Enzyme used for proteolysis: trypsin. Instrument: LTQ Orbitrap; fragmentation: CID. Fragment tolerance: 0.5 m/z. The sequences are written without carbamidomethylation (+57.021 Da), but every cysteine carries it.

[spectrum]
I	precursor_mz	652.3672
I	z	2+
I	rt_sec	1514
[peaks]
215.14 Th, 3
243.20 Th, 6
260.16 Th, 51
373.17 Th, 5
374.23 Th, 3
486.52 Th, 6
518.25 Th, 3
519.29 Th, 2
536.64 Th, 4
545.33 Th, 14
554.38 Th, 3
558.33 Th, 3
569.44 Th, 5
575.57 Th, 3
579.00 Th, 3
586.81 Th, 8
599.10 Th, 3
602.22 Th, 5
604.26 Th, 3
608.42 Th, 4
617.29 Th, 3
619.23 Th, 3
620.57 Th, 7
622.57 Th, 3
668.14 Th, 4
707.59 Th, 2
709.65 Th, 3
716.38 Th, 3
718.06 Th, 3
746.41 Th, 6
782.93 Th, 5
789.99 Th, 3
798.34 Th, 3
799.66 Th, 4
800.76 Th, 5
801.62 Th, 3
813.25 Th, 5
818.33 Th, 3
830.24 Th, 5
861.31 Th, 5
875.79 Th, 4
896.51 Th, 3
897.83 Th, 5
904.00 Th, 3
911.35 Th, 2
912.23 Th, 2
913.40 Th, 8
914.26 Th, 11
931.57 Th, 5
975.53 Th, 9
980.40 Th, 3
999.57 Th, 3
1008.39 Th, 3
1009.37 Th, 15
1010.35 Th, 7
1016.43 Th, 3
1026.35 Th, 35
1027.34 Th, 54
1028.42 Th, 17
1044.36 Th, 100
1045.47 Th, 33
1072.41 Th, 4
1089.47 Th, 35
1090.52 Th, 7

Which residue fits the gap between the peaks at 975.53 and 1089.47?
The peaks are 113.94 apart, matching asparagine (N) with residue mass 114.04.

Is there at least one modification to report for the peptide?
Yes, this peptide has oxidation on M7.

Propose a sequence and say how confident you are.
TLNNDIM[+15.9949]LIKL (99%)

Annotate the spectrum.
215.14  b2
243.20  y2-NH3
260.16  y2
373.17  y3
545.33  y9++
558.33  b5
746.41  y6
818.33  b7
913.40  b8-H2O
914.26  b8-NH3
931.57  b8
975.53  y8
1026.35  b9-H2O
1044.36  b9
1045.47  b9 13C
1089.47  y9
1090.52  y9 13C

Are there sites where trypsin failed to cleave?
1 missed: after K10.

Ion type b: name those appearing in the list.
b2, b5, b7, b8 and b9.